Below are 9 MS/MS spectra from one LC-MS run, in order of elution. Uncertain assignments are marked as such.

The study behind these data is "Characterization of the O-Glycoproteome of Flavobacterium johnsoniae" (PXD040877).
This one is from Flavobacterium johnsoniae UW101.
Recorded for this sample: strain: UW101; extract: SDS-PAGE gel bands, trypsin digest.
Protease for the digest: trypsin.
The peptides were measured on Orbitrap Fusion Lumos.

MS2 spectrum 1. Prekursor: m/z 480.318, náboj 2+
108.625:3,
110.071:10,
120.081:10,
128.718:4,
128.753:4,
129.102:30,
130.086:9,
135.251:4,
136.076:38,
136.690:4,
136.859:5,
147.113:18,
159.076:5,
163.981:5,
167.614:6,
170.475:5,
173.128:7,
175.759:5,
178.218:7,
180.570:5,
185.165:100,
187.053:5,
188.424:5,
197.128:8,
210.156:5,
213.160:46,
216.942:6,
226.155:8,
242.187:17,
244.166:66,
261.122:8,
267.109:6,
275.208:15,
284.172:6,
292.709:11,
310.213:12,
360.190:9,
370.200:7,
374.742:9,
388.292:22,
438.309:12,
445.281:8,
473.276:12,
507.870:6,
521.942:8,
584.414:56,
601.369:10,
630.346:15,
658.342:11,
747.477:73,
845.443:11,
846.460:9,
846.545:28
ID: IVYPVLKK
Confidence in the match: 99%
Order not shown by the fragments: none
Fragment annotation:
129.102  y(1)-H2O
130.086  y(1)-NH3
136.076  Y immonium
147.113  y(1)
185.165  a(2)
197.128  int(PV)
213.160  b(2)
242.187  int(LK)
261.122  int(YP)
275.208  y(2)
292.709  y(5)^2
310.213  int(PVL)
360.190  int(VYP)
388.292  y(3)
438.309  int(PVLK)
445.281  a(4)
473.276  b(4)
584.414  y(5)
747.477  y(6)
846.545  y(7)

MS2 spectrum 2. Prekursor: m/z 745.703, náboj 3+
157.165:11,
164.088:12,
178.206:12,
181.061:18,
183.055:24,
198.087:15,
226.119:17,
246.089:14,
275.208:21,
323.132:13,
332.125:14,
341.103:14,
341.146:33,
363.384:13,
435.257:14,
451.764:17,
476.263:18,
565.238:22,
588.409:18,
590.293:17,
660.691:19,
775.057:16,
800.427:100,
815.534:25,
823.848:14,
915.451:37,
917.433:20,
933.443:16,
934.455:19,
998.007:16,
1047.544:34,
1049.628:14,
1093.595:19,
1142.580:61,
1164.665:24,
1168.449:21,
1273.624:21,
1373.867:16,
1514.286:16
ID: QNPQDPDEFDYANITVLKK
Confidence in the match: 90%
Order not shown by the fragments: Q1-F9, Y11-A12, N13-I14, T15-L17
Fragment annotation:
275.208  y(2)
323.132  b(3)-NH3
565.238  b(5)-H2O
588.409  y(5)
815.534  y(7)
1049.628  y(9)
1164.665  y(10)
1168.449  b(10)-H2O

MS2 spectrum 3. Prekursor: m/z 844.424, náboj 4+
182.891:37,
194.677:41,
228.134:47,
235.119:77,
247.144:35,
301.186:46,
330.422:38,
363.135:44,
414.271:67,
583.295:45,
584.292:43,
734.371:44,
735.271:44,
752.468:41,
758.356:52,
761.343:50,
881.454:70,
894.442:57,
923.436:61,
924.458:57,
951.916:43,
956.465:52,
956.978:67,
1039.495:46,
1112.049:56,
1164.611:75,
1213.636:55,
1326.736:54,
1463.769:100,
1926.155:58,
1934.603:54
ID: IKPHQVFAAGDLADPHGTHEVC(+57.02)LNAIFAAM(+15.99)K
Confidence in the match: 60%
Fragment annotation:
301.186  y(3)-CH4SO
583.295  y(5)
881.454  y(8)
924.458  y(26)^3
956.465  y(17)^2
1164.611  b(11)
1463.769  b(14)

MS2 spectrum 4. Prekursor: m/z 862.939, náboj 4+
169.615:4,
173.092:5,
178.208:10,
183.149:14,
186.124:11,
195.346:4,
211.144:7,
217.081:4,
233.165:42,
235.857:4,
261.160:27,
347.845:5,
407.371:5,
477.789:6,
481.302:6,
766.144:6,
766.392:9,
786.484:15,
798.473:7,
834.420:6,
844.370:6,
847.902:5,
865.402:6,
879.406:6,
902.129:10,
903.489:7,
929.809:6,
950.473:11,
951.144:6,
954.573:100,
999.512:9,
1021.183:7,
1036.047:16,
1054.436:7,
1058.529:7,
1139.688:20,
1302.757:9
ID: FLEPIM(+15.99)SNSETIHQFGNNAYGKPATGLNILR
Confidence in the match: 90%
Order not shown by the fragments: F1-L2, E3-I5, M6-I12, H13-Q14, F15-A19, G21-K22, P23-A24, T25-R31
Fragment annotation:
173.092  int(AT)
183.149  int(PI-CO)
186.124  int(GK)
211.144  int(PI)
217.081  int(SE)
233.165  a(2)
261.160  b(2)
477.789  y(9)^2
786.484  y(7)
903.489  y(17)^2
950.473  y(26)^3
954.573  y(9)
1036.047  y(19)^2
1139.688  y(11)
1302.757  y(12)

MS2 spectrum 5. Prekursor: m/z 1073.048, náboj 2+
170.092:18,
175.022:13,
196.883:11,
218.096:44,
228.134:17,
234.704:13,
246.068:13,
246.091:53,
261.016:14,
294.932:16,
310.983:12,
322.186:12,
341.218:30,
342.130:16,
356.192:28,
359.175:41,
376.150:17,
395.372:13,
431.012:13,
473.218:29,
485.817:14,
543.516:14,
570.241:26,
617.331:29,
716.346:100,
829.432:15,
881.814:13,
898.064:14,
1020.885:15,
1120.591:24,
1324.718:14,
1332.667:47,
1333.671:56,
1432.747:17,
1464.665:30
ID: NMINLQVPDYKLPEDLDK
Confidence in the match: 90%
Order not shown by the fragments: N1-M2, L5-V7, P8-D9, Y10-K11, P13-K18
Fragment annotation:
218.096  a(2)
228.134  int(IN)
246.091  b(2)
341.218  int(INL)
342.130  int(PED)
356.192  int(NLQ)
359.175  b(3)
376.150  int(PDY)
473.218  b(4)
570.241  int(PEDLD)
617.331  int(PDYKL)
716.346  y(6)
829.432  y(7)
1120.591  y(9)
1332.667  y(11)
1333.671  y(11) 13C

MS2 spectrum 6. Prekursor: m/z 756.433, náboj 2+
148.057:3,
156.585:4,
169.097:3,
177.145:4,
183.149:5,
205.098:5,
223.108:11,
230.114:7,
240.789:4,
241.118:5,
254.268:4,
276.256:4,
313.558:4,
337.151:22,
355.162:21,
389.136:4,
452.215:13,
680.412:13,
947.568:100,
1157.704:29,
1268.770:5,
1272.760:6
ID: (+42.01)-PTNPIPAVPIPTPR
Confidence in the match: 90%
Order not shown by the fragments: P1-T2, P6-V8, P9-R14
Fragment annotation:
169.097  int(PA)
223.108  b(2)-H2O
241.118  b(2)
337.151  b(3)-H2O
355.162  b(3)
452.215  b(4)
680.412  y(6)
947.568  y(9)
1157.704  y(11)

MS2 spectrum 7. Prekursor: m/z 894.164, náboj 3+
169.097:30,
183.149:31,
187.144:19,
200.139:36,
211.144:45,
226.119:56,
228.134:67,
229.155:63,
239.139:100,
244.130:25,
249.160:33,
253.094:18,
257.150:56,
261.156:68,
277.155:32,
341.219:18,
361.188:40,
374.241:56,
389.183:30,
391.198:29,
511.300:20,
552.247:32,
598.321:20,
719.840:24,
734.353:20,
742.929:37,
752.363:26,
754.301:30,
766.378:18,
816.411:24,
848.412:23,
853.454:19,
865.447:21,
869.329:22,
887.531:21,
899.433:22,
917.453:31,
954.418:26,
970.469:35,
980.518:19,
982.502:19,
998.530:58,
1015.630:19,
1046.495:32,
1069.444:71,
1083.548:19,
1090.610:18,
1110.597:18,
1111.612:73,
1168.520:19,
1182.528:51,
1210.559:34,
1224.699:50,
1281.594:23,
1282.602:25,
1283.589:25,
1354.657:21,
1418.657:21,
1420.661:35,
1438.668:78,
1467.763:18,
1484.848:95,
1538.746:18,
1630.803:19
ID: IPAGYYSLFAIPEKDKWTIIINK
Confidence in the match: 90%
Order not shown by the fragments: I1-P2, A3-S7, F9-A10, P12-D15, W17-I20, N22-K23
Fragment annotation:
183.149  a(2)
211.144  b(2)
226.119  int(PAG)
244.130  y(2)-NH3
261.156  y(2)
341.219  int(IIN)
374.241  y(3)
389.183  int(PAGY)
552.247  int(PAGYY)
598.321  int(PEKDK)
734.353  b(7)-H2O
742.929  y(12)^2
752.363  b(7)
865.447  b(8)
887.531  y(7)
1015.630  y(8)
1083.548  b(10)
1484.848  y(12)

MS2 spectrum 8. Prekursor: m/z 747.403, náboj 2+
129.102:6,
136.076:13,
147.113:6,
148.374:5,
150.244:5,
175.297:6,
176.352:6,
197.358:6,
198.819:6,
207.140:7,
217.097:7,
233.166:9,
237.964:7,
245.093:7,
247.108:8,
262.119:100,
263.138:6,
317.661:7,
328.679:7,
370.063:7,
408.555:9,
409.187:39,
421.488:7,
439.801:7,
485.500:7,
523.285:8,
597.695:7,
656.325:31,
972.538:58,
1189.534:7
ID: FNFIPTASALDIGK
Confidence in the match: 90%
Order not shown by the fragments: F1-N2, P5-G13
Fragment annotation:
129.102  y(1)-H2O
147.113  y(1)
245.093  b(2)-NH3
262.119  b(2)
409.187  b(3)
972.538  y(10)

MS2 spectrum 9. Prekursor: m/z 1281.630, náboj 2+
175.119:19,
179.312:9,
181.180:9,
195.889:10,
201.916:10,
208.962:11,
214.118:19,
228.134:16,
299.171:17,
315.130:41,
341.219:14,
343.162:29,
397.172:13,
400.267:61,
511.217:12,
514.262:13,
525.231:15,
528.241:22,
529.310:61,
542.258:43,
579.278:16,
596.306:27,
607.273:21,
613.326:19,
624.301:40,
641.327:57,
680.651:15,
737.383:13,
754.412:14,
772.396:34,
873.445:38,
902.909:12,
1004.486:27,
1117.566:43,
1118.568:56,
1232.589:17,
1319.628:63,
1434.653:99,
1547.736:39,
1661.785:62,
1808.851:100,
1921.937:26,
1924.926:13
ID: VNEANLIFNIDSDLMTGADEPKR
Confidence in the match: 99%
Order not shown by the fragments: V1-N2, A4-N5, G17-D19, P21-K22
Fragment annotation:
175.119  y(1)
214.118  b(2)
228.134  int(NL)
299.171  int(ANL)
315.130  int(NEA)
341.219  int(NLI)
343.162  b(3)
397.172  b(4)-NH3
400.267  y(3)
511.217  b(5)-NH3
528.241  b(5)
529.310  y(4)
624.301  b(6)-NH3
641.327  b(6)
737.383  b(7)-NH3
754.412  b(7)
772.396  y(7)
873.445  y(8)
1004.486  y(9)
1117.566  y(10)
1118.568  y(10) 13C
1232.589  y(11)
1319.628  y(12)
1434.653  y(13)
1547.736  y(14)
1661.785  y(15)
1808.851  y(16)
1921.937  y(17)